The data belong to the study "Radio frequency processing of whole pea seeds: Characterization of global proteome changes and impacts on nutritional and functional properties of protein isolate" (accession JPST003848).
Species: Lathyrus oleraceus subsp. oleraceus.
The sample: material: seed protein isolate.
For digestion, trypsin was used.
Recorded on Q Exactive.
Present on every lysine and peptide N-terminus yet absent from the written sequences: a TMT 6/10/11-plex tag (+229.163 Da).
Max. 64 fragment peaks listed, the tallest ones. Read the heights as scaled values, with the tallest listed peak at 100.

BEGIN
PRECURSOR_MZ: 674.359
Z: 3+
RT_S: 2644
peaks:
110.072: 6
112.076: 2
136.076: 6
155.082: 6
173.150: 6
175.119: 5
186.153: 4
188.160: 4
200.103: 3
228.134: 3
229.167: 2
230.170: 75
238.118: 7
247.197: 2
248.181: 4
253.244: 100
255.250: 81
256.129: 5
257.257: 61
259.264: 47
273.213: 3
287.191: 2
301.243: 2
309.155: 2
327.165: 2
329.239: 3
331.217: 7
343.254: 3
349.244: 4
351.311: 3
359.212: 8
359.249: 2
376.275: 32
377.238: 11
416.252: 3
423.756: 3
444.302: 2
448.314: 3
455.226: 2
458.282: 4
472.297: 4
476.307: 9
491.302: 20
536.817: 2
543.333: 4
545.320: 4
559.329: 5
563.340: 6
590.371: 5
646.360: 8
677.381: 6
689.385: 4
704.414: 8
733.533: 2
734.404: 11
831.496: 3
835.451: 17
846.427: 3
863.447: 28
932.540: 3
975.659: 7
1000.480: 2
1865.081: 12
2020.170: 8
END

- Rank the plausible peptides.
  FVSNGEPGTAQNVDK (almost certain)

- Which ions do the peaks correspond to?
  230.170	intact tag
238.118	int. PGT-H2O
256.129	int. PGT
327.165	int. PGTA
349.244	a1
359.249	y1-NH3
376.275	y1
377.238	b1
448.314	a2
455.226	int. PGTAQ
476.307	b2
491.302	y2
563.340	b3
590.371	y3
677.381	b4
704.414	y4
734.404	b5
835.451	a6
846.427	b6-NH3
863.447	b6

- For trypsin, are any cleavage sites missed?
  No missed cleavages.

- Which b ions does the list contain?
  b1, b2, b3, b4, b5 and b6.

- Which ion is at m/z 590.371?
  m/z 590.371 is assigned as y3, that is, the last 3 residues (VDK), charge 1+.

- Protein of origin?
  Peroxisomal biogenesis factor (KIW84_033723, A0A9D4XWM4, Pisum sativum), residues 37 to 51.